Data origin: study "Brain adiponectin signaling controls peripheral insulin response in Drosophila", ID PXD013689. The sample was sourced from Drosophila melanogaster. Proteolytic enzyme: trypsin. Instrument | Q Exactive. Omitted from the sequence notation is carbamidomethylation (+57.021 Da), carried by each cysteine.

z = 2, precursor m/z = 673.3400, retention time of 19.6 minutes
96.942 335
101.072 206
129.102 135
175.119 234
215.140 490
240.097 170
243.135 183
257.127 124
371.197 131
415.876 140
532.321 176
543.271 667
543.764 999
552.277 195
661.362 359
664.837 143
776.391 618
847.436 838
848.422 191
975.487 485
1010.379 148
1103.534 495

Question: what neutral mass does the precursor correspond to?
Subtract 1.00728 from the m/z and multiply the result by 2: 1344.665 Da.

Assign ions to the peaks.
{"imm Q": 101.072, "y1": 175.119, "a2": 215.140, "b2": 243.135, "internal-QQ": 257.127, "b3": 371.197, "y4": 532.321, "y9-H2O^2+": 543.271, "y9-NH3^2+": 543.764, "y9^2+": 552.277, "y5": 661.362, "y6": 776.391, "y7": 847.436, "y8": 975.487}

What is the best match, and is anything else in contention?
1. LEQQADETQKR [99%]

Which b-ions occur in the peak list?
b2 and b3.